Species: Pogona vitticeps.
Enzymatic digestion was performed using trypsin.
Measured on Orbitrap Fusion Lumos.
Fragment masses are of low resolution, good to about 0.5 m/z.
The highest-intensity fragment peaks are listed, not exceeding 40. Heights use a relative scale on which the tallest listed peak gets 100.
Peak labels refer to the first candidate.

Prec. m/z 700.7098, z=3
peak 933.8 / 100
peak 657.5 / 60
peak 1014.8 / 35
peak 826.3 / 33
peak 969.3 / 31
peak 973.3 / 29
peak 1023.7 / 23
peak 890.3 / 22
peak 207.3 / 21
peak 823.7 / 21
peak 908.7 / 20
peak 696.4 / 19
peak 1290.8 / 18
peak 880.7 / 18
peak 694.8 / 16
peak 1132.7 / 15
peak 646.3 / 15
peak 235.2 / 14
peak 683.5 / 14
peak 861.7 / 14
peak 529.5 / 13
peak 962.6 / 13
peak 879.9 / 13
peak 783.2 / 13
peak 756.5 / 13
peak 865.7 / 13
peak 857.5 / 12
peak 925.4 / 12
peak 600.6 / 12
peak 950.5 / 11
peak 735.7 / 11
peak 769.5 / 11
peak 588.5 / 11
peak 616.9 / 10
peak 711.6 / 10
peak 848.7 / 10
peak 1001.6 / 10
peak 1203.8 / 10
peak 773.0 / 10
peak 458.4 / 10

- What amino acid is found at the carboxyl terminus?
  Leucine or isoleucine, L/I.

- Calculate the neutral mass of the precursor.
  The calculation (m/z − 1.00728) × 3 returns 2099.108 Da.

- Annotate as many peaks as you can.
  y5+ (588.5) | y6+ (735.7) | y7+ (848.7) | y8+ (962.6) | y10+ (1132.7) | y11+ (1203.8) | y12+ (1290.8) | y15++ (826.3) | y16++ (861.7) | y17++ (890.3) | y18++ (933.8) | y19++ (969.3) | b2+ (235.2) | b14++ (683.5) | b10-H2O+ (950.5) | a2+ (207.3) | precursor-H2O+++ (694.8)

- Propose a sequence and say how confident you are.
  YASGASC(cam)LSAGLNLFKLSKL (secure)

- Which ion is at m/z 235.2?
  The peak at m/z 235.2 is assigned to b2+, which represents the first 2 residues (YA), charge 1+.

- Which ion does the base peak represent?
  Ion y18++ is the peak at m/z 933.8: the last 18 residues (SGASCLSAGLNLFKLSKL), charge 2+.

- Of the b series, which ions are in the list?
  b2 and b14.

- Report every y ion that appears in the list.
  y5, y6, y7, y8, y10, y11, y12, y15, y16, y17, y18 and y19.